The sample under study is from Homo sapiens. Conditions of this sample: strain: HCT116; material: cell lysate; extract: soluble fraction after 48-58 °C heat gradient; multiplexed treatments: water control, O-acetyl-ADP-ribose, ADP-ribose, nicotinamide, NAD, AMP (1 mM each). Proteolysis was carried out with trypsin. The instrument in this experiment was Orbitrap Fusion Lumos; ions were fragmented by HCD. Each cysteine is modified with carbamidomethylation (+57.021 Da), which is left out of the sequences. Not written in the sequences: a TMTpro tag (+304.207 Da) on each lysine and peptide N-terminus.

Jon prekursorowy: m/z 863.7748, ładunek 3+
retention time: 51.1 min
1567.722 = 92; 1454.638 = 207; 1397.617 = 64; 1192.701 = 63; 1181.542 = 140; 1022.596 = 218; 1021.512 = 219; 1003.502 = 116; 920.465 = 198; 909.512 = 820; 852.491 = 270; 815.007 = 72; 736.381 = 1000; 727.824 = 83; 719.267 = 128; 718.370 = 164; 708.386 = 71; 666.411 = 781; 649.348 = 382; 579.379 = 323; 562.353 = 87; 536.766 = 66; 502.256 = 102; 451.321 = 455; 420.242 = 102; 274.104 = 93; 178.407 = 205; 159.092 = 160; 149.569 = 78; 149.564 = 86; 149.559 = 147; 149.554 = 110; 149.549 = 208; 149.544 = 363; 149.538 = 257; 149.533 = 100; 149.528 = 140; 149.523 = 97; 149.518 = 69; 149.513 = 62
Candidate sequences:
  DTQSPSTCSEGLLGWSQK, probability 0.99
Molecular formula: C98[13C]14H179N25[15N]4O38S
Calculated mass: 2588.3038 Da
Bonds covered: 14 of 17
From protein: 182 kDa tankyrase-1-binding protein (TNKS1BP1, Q9C0C2)
Protein positions: 709-726
Interpreted peaks:
1567.722 = 92 [b12]; 1454.638 = 207 [b11]; 1397.617 = 64 [b10]; 1192.701 = 63 [y8]; 1181.542 = 140 [b8]; 1022.596 = 218 [y6]; 1021.512 = 219 [b7]; 1003.502 = 116 [b7-H2O]; 920.465 = 198 [b6]; 909.512 = 820 [y5]; 852.491 = 270 [y4]; 815.007 = 72 [unassigned]; 736.381 = 1000 [b4]; 727.824 = 83 [unassigned]; 719.267 = 128 [unassigned]; 718.370 = 164 [b4-H2O]; 708.386 = 71 [a4]; 666.411 = 781 [y3]; 649.348 = 382 [b3]; 579.379 = 323 [y2]; 562.353 = 87 [y2-NH3]; 536.766 = 66 [unassigned]; 502.256 = 102 [unassigned]; 451.321 = 455 [y1]; 420.242 = 102 [b1]; 274.104 = 93 [internal SEG]; 178.407 = 205 [unassigned]; 159.092 = 160 [W immonium]; 149.569 = 78 [unassigned]; 149.564 = 86 [unassigned]; 149.559 = 147 [unassigned]; 149.554 = 110 [unassigned]; 149.549 = 208 [unassigned]; 149.544 = 363 [unassigned]; 149.538 = 257 [unassigned]; 149.533 = 100 [unassigned]; 149.528 = 140 [unassigned]; 149.523 = 97 [unassigned]; 149.518 = 69 [unassigned]; 149.513 = 62 [unassigned]